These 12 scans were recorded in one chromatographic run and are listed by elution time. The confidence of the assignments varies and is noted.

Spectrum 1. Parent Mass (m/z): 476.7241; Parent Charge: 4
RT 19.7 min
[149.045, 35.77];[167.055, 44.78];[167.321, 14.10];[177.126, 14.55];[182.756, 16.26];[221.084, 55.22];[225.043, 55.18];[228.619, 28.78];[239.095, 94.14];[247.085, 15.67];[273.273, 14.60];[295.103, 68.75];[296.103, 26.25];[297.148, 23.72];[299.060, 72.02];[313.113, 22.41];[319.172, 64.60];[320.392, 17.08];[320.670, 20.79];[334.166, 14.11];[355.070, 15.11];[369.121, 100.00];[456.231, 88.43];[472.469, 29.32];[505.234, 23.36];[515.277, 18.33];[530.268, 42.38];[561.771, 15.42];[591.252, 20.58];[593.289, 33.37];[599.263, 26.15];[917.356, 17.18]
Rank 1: RGTQSHNNNMGLHHSGR selected as M+1
Match confidence: low, 60%
Other candidates: RGTQSHNNN[+0.9840]MGLHHSGR [very low, 15%]; RGTQSHN[+0.9840]NNMGLHHSGR [very low, 10%]
The extra dalton could be deamidation or an isotope peak.
Marked peaks under the best match: 228.619 -> y4^2+, 297.148 -> y5^2+, 319.172 -> y3, 334.166 -> b6^2+, 456.231 -> y4, 505.234 -> b9^2+, 530.268 -> b5, 561.771 -> y10^2+, 593.289 -> y5, 599.263 -> b11^2+

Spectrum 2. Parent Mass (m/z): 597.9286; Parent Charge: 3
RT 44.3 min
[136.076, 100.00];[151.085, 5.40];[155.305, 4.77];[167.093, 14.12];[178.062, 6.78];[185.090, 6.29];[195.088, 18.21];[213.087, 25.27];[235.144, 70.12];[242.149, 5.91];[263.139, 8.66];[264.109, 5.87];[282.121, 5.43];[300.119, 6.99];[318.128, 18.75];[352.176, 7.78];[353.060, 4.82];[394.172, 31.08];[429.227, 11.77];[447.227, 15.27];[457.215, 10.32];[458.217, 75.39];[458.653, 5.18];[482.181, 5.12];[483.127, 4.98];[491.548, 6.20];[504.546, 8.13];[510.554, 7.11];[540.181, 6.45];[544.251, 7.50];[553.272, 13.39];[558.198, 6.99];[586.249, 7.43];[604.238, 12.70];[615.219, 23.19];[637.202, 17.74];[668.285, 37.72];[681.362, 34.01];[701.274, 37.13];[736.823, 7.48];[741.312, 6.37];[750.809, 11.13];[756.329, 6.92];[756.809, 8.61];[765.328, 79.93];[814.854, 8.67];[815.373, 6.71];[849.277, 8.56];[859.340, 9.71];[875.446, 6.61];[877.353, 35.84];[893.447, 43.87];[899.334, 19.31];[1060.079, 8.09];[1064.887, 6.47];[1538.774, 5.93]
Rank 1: YVGHSMSDPDSQYRK plus a sodium ion in place of a proton (+21.982 Da), site not determined
Match confidence: high, 90%
Marked peaks: 136.076 -> immonium Y, 167.093 -> int(GH-28), 185.090 -> int(PD-28), 195.088 -> int(GH), 213.087 -> int(PD), 235.144 -> a2, 263.139 -> b2, 264.109 -> int(GHS-18), 282.121 -> int(GHS), 300.119 -> int(PDS), 429.227 -> a4, 447.227 -> y7^2+, 457.215 -> b4, 491.548 -> y12^3+, 510.554 -> y13^3+, 544.251 -> b5, 668.285 -> y11^2+, 681.362 -> y5, 756.809 -> y13-17^2+, 765.328 -> y13^2+, 814.854 -> y14^2+, 875.446 -> y7-18, 893.447 -> y7, 899.334 -> b8

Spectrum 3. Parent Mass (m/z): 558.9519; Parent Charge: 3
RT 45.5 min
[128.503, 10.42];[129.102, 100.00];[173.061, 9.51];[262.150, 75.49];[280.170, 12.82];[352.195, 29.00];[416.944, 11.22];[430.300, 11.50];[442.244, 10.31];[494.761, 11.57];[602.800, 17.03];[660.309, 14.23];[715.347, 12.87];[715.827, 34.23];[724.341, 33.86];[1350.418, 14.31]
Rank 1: VKQDTDLGN[+0.9840]GRIDSR
Match confidence: high, 90%
Bonds covered: 6 of 14
Residues whose order the peaks leave open: V1-K2, T5-D6, L7-N9, G10-D13, S14-R15
Marked peaks: 262.150 -> y2, 352.195 -> y6^2+, 494.761 -> y9^2+, 602.800 -> y11^2+, 660.309 -> y12^2+, 715.827 -> y13-17^2+, 724.341 -> y13^2+

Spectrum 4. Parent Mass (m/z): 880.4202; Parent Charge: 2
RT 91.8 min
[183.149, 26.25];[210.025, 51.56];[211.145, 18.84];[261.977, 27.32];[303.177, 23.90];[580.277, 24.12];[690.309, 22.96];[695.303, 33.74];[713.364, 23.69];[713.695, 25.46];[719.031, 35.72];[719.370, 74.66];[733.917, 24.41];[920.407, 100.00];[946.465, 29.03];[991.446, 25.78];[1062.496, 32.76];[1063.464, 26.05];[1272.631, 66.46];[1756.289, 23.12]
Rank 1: FDGPAPIAAPQN[+0.9840]MNSTK
Match confidence: high, 85%
Bonds covered: 6 of 16
Residues whose order the peaks leave open: F1-A5, P6-I7, P10-Q11, M13-K17
Marked peaks: 580.277 -> y5, 695.303 -> y6, 920.407 -> y8, 991.446 -> y9, 1062.496 -> y10, 1272.631 -> y12

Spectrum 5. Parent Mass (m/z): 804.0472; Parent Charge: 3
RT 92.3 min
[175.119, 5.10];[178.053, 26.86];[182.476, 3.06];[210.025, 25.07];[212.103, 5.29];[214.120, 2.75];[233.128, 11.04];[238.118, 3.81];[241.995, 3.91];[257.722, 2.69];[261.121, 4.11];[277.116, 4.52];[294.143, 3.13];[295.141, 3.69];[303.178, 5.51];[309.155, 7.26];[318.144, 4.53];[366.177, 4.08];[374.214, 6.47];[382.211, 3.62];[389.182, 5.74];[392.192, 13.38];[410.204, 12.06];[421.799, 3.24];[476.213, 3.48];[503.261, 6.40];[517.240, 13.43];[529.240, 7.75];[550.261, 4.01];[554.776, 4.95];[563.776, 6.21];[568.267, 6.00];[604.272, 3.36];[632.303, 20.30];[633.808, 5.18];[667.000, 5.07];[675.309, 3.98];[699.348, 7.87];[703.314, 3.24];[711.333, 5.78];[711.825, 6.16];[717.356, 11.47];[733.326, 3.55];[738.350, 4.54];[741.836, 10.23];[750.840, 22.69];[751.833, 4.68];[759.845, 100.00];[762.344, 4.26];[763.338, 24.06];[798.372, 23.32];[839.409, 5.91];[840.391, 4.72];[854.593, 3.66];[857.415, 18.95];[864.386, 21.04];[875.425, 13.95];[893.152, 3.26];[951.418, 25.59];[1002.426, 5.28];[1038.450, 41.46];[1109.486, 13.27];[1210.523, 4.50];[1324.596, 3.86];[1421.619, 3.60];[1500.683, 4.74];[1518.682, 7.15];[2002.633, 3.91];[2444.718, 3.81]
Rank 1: GTPYGAQSLP[+15.9949]PNTASSTMEEAQR selected as M+1
Match confidence: high, 85%
Other candidates: GTPYGAQSLPP[+15.9949]NTASSTMEEAQR selected as M+1 [very low, 5%]
The site of the modification is ambiguous.
Bonds covered: 17 of 22
Residues whose order the peaks leave open: G1-G5, A6-Q7
Marked peaks under the best match: 175.119 -> y1, 238.118 -> b3-18, 303.178 -> y2, 318.144 -> int(PYG), 374.214 -> y3, 389.182 -> int(PYGA), 476.213 -> b5, 503.261 -> y4, 517.240 -> int(PYGAQ), 529.240 -> b6-18, 604.272 -> int(PYGAQS), 632.303 -> y5, 675.309 -> b7, 762.344 -> b8, 763.338 -> y6, 857.415 -> b9-18, 864.386 -> y7, 875.425 -> b9, 951.418 -> y8, 1038.450 -> y9, 1109.486 -> y10, 1210.523 -> y11, 1324.596 -> y12, 1421.619 -> y13

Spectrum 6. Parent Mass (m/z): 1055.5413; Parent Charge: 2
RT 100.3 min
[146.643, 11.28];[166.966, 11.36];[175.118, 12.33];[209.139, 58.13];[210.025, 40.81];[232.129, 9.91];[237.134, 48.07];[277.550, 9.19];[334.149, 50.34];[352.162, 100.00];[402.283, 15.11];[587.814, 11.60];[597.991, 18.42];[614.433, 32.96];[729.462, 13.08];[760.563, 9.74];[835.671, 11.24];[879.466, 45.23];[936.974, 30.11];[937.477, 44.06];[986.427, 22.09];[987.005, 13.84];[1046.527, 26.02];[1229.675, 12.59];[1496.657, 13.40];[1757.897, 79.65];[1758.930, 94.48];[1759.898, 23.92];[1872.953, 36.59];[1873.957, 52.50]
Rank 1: HVDPSTNELC[+57.0215]NLDLVKVR selected as M+1
Match confidence: high, 90%
Bonds covered: 6 of 17
Residues whose order the peaks leave open: H1-V2, P4-L12, L14-V15, K16-V17
Marked peaks: 175.118 -> y1, 209.139 -> a2, 237.134 -> b2, 334.149 -> b3-18, 352.162 -> b3, 402.283 -> y3, 614.433 -> y5, 729.462 -> y6, 879.466 -> y15^2+, 936.974 -> y16^2+, 937.477 -> y16^2+ 13C, 1046.527 -> p-17^2+, 1757.897 -> y15, 1872.953 -> y16, 1873.957 -> y16 13C

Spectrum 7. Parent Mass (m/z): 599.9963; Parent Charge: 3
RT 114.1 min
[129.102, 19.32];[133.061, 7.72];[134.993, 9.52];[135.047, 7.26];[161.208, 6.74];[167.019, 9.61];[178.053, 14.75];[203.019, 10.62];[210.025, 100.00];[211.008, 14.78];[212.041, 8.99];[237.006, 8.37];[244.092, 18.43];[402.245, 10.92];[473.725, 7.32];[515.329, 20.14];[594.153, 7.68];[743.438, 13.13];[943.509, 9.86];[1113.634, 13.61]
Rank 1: DQLAKEGIEAEVINLR
Match confidence: high, 90%
Bonds covered: 5 of 15
Residues whose order the peaks leave open: D1-Q2, L3-I8, E9-A10, E11-V12, N14-R16
Marked peaks: 244.092 -> b2, 402.245 -> y3, 515.329 -> y4, 743.438 -> y6, 943.509 -> y8

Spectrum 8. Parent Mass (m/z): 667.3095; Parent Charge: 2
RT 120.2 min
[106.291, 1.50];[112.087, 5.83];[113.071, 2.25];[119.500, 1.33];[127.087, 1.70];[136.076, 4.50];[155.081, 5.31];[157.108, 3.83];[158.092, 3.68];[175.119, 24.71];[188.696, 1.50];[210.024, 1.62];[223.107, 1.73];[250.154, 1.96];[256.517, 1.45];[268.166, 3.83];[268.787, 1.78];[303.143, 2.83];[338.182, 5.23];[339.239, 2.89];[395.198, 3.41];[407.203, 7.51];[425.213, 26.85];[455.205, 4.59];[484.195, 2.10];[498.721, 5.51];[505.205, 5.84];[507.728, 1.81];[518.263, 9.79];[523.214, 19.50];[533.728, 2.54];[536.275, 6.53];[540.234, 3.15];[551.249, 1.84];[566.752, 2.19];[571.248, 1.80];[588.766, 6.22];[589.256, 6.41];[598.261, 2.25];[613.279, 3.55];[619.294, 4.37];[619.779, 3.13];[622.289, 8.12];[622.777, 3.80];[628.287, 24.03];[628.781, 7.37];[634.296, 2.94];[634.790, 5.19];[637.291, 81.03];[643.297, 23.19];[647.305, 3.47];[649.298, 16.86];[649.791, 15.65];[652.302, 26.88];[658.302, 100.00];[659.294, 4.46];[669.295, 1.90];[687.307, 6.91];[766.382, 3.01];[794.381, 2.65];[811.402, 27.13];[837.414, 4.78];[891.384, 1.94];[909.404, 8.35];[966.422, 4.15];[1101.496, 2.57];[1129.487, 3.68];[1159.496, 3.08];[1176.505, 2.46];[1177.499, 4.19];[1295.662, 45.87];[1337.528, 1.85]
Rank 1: GPIVLEFDSYR plus a calcium ion in place of two protons (+37.947 Da), site not determined
Match confidence: high, 90%
Marked peaks: 112.087 -> immonium R-17, 127.087 -> a2, 136.076 -> immonium Y, 155.081 -> b2, 157.108 -> y1-18, 158.092 -> y1-17, 175.119 -> y1, 250.154 -> b3-18, 268.166 -> b3, 338.182 -> y2, 407.203 -> y3-18, 425.213 -> y3, 484.195 -> y7^2+, 523.214 -> y4-17, 533.728 -> y8^2+, 540.234 -> y4, 647.305 -> b6, 658.302 -> p-18^2+, 669.295 -> y5-18, 687.307 -> y5, 766.382 -> a7, 794.381 -> b7, 891.384 -> b8-18, 909.404 -> b8, 1159.496 -> b10

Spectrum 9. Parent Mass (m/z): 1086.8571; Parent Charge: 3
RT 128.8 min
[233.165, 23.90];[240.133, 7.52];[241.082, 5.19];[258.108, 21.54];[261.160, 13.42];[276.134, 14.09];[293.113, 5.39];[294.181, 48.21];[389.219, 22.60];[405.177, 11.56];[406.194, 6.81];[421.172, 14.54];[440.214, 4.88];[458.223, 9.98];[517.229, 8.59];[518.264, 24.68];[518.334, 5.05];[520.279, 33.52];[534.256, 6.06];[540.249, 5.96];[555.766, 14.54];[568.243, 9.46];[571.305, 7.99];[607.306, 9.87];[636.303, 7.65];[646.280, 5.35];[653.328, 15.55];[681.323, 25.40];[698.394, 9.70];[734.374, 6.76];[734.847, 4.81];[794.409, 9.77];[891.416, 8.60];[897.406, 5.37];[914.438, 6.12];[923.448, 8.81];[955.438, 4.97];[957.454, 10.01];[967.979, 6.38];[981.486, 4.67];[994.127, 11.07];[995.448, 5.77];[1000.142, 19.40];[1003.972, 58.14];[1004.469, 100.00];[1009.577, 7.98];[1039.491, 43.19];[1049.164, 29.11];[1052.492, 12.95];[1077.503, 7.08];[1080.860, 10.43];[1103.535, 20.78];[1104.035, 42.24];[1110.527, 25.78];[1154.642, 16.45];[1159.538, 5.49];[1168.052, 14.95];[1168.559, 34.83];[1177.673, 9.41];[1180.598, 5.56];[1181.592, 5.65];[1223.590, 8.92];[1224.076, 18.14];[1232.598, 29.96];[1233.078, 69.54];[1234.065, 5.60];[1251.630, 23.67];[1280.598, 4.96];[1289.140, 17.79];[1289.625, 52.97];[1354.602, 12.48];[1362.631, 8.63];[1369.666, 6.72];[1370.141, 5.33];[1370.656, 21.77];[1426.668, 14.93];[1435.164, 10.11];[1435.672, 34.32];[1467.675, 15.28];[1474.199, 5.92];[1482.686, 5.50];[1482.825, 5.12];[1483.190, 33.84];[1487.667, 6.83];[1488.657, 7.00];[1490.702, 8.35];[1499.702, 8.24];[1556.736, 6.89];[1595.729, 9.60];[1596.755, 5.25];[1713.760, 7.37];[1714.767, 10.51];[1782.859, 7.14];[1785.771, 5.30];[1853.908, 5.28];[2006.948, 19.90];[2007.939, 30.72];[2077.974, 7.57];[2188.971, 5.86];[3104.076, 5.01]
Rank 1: IFQEYIEEKAPGAWQLEDERSMSPEFK selected as M+1
Match confidence: very high, 99%
Bonds covered: 19 of 26
Residues whose order the peaks leave open: I1-F2, G12-A13, E17-D18, R20-M22, P24-E25, F26-K27
Marked peaks: 233.165 -> a2, 258.108 -> int(QE), 261.160 -> b2, 276.134 -> int(FQ), 293.113 -> int(EY), 294.181 -> y2, 389.219 -> b3, 405.177 -> int(FQE), 406.194 -> y3-17, 421.172 -> int(QEY), 458.223 -> int(EEKA), 518.264 -> b4, 520.279 -> y4, 534.256 -> int(QEYI), 555.766 -> y9^2+, 568.243 -> int(FQEY), 607.306 -> y5, 653.328 -> a5, 681.323 -> b5, 794.409 -> b6, 891.416 -> y14^2+, 923.448 -> b7, 955.438 -> y16^2+, 981.486 -> y8, 995.448 -> y17-17^2+, 1003.972 -> y17^2+, 1004.469 -> y17^2+ 13C, 1039.491 -> y18^2+, 1052.492 -> b8, 1080.860 -> p-17^3+, 1103.535 -> y19^2+, 1104.035 -> y19^2+ 13C, 1110.527 -> y9, 1159.538 -> y20-17^2+, 1168.052 -> y20^2+, 1168.559 -> y20^2+ 13C, 1180.598 -> b9, 1181.592 -> b9 13C, 1223.590 -> y21-18^2+, 1224.076 -> y21-17^2+, 1232.598 -> y21^2+, 1251.630 -> b10, 1280.598 -> y22-17^2+, 1289.140 -> y22^2+, 1354.602 -> y11, 1369.666 -> b23^2+, 1370.656 -> y23^2+, 1426.668 -> y24-17^2+, 1435.164 -> y24^2+, 1435.672 -> y24^2+ 13C, 1467.675 -> y12, 1474.199 -> b25-17^2+, 1482.686 -> b25^2+, 1483.190 -> b25^2+ 13C, 1490.702 -> y25-17^2+, 1595.729 -> y13, 2006.948 -> y17, 2007.939 -> y17 13C, 2077.974 -> y18

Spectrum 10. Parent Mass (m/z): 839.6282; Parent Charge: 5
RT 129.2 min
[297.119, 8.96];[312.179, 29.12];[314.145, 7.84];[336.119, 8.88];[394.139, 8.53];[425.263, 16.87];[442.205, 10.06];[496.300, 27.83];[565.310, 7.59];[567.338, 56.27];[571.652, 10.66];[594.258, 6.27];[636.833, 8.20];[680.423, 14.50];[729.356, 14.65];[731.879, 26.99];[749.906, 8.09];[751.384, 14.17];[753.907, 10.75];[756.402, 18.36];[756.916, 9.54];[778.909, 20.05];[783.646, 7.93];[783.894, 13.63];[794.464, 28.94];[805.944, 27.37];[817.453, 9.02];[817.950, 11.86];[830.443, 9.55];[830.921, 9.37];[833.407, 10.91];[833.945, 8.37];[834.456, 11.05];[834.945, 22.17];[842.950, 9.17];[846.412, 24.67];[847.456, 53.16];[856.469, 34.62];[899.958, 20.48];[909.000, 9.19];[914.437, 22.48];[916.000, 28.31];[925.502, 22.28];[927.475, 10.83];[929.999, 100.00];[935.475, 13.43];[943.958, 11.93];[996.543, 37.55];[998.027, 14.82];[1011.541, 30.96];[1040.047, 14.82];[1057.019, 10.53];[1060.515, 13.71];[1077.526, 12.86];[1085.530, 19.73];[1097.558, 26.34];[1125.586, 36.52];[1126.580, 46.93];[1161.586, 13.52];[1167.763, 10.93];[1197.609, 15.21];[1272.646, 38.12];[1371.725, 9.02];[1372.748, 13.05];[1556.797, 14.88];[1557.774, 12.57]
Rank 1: FALENRDKPRNVAVTFYGDGAANQGQVFEAMNIAAIHR selected as M+3
Match confidence: very high, 99%
Bonds covered: 22 of 37
Residues whose order the peaks leave open: F1-D7, K8-A13, G20-A21, N23-Q24, G25-Q26, H37-R38
Marked peaks: 312.179 -> y2, 314.145 -> int(ANQ), 336.119 -> int(YGD), 425.263 -> y3, 496.300 -> y4, 567.338 -> y5, 636.833 -> y11^2+, 680.423 -> y6, 756.402 -> b13^2+, 778.909 -> y14^2+, 794.464 -> y7, 805.944 -> b14^2+, 846.412 -> b7, 847.456 -> b15-18^2+, 856.469 -> b15^2+, 899.958 -> y16^2+, 925.502 -> y8, 929.999 -> b16^2+, 935.475 -> y17^2+, 996.543 -> y9, 1011.541 -> b17^2+, 1040.047 -> b18^2+, 1057.019 -> y20^2+, 1085.530 -> y21^2+, 1097.558 -> b19^2+, 1125.586 -> y10, 1126.580 -> y10 13C, 1161.586 -> b21^2+, 1272.646 -> y11, 1371.725 -> y12, 1556.797 -> y14

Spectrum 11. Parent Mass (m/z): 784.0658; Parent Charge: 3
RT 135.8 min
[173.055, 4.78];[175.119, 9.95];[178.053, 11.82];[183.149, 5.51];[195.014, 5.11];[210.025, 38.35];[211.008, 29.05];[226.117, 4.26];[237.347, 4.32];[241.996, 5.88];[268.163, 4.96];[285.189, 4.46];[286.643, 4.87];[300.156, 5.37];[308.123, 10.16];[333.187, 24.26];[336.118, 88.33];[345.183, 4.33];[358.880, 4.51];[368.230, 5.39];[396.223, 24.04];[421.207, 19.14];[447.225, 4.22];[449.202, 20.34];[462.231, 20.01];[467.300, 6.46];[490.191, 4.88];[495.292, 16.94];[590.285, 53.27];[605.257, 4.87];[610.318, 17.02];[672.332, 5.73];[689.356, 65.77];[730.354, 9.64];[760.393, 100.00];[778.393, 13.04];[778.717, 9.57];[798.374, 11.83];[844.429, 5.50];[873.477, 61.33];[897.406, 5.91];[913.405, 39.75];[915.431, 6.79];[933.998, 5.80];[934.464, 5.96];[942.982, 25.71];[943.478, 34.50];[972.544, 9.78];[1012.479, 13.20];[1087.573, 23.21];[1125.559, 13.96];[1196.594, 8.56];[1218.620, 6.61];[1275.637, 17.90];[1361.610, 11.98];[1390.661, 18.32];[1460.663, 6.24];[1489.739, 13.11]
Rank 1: GDYIP[+15.9949]GIKVDGMDVLAVQEGTR selected as M+1
Match confidence: high, 90%
Other candidates: GDYIPGIKVDGM[+15.9949]DVLAVQEGTR selected as M+1 [very low, 10%]
The site of the modification is ambiguous.
Bonds covered: 16 of 21
Residues whose order the peaks leave open: G1-D2, P5-K8, G20-T21
Marked peaks under the best match: 173.055 -> b2, 175.119 -> y1, 286.643 -> y5-18^2+, 308.123 -> a3, 333.187 -> y3, 336.118 -> b3, 345.183 -> y6^2+, 421.207 -> a4, 447.225 -> int(YIP[+15.9949]G), 449.202 -> b4, 462.231 -> y4, 590.285 -> y5, 672.332 -> y6-17, 689.356 -> y6, 760.393 -> y7, 873.477 -> y8, 972.544 -> y9, 1087.573 -> y10, 1218.620 -> y11, 1275.637 -> y12, 1390.661 -> y13, 1489.739 -> y14

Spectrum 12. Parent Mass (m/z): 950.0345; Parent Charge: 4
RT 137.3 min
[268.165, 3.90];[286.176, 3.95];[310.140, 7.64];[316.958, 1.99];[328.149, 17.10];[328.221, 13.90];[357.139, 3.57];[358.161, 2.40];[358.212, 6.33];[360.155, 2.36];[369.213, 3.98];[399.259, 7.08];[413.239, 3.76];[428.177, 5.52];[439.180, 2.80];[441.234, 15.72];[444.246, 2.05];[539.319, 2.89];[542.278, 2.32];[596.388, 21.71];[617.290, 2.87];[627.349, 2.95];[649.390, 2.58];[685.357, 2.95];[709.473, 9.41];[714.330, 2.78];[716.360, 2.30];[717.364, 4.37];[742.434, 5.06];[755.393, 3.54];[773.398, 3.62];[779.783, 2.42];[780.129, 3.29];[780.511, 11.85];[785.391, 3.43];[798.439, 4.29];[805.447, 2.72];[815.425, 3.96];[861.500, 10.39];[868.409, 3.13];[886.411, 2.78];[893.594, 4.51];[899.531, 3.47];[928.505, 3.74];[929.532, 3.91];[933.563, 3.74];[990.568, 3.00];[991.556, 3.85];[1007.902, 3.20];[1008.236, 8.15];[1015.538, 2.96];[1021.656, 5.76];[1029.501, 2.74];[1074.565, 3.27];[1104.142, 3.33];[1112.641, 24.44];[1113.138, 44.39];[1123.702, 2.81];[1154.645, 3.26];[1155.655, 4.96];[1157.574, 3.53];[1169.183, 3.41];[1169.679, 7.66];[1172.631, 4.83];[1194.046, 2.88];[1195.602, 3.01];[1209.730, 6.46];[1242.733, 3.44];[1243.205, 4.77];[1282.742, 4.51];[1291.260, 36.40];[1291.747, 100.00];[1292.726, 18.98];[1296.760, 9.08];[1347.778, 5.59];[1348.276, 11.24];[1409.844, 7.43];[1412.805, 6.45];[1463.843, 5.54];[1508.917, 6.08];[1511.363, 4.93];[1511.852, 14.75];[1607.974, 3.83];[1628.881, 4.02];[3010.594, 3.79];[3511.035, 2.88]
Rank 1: TIIATGSEPTELPFLPFDEKVVLSSTGALALPRVPK selected as M+3
Match confidence: very high, 99%
Bonds covered: 19 of 35
Residues whose order the peaks leave open: T1-I3, T5-E8, P9-E11, P16-F17, D18-K20, S25-T26, G27-A28, P32-K36
Marked peaks: 268.165 -> int(IAT-18), 286.176 -> int(IAT), 310.140 -> int(EPT-18), 328.149 -> int(EPT), 328.221 -> b3, 358.212 -> int(LPF), 360.155 -> int(PFD), 399.259 -> b4, 441.234 -> int(PTEL), 539.319 -> b6-18, 596.388 -> y5, 617.290 -> int(PFDEK), 685.357 -> int(PTELPF), 709.473 -> y6, 716.360 -> int(PFDEKV), 717.364 -> int(PFLPFD), 755.393 -> b8-18, 773.398 -> b8, 779.783 -> y22^3+, 780.511 -> y7, 893.594 -> y8, 990.568 -> y19^2+, 1007.902 -> y28^3+, 1008.236 -> y28^3+ 13C, 1021.656 -> y10, 1104.142 -> y21-17^2+, 1112.641 -> y21^2+, 1113.138 -> y21^2+ 13C, 1169.183 -> y22^2+, 1169.679 -> y22^2+ 13C, 1195.602 -> b12-18, 1209.730 -> y12, 1242.733 -> y23^2+, 1282.742 -> y24-17^2+, 1291.260 -> y24^2+, 1296.760 -> y13, 1347.778 -> y25^2+, 1348.276 -> y25^2+ 13C, 1409.844 -> y14, 1508.917 -> y15, 1511.363 -> y28^2+, 1511.852 -> y28^2+ 13C, 1607.974 -> y16

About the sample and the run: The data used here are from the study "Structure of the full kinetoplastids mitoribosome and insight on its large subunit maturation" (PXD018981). The study's record names Leishmania tarentolae and Trypanosoma cruzi cruzi. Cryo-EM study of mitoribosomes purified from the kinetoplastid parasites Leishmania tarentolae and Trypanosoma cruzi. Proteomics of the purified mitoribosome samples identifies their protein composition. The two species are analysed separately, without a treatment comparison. Enzyme used for proteolysis: trypsin. Instrument used: Q Exactive.